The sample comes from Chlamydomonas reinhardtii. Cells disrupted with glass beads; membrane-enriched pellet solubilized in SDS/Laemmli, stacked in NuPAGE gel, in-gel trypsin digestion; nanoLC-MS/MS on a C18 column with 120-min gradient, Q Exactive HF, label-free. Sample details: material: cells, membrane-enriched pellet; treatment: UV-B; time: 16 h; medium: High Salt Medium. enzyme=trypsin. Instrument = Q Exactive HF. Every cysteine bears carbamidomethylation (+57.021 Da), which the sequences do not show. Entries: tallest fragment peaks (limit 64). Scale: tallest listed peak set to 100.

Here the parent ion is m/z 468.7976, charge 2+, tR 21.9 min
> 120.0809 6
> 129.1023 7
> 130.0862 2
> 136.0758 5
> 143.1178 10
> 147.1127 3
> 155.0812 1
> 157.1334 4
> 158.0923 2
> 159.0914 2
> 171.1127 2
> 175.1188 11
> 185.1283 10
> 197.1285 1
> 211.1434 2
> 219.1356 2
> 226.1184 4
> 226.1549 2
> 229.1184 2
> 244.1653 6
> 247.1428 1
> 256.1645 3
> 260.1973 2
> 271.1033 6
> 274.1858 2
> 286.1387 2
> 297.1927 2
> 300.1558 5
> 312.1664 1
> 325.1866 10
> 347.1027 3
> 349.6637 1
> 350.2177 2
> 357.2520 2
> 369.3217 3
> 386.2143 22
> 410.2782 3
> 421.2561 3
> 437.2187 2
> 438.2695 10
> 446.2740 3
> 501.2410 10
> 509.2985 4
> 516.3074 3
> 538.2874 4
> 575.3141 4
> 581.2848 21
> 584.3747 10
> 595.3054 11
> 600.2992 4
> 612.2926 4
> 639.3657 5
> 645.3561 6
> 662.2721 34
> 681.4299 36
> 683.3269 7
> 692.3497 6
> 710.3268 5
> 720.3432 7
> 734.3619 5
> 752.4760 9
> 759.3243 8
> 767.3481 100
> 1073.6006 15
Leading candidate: LAAPGAVLPK
ID confidence: confident
Molecular formula: C44H77N11O11; Mass error: +0.3 ppm; Share of listed intensity explained: 19%; Protein: Uncharacterized protein (CHLRE_06g290350v5, A0A2K3DQ98); Location: 5-14; Taxon: Chlamydomonas reinhardtii; Neutral mass: 935.581 Da; Order not shown by the fragments: L1-A2, G5-V7
Identified fragments:
129.1023: y1-H2O
130.0862: y1-NH3
147.1127: y1
157.1334: a2
185.1283: b2
226.1549: y2-H2O
244.1653: y2
256.1645: b3
357.2520: y3
584.3747: y6
681.4299: y7
752.4760: y8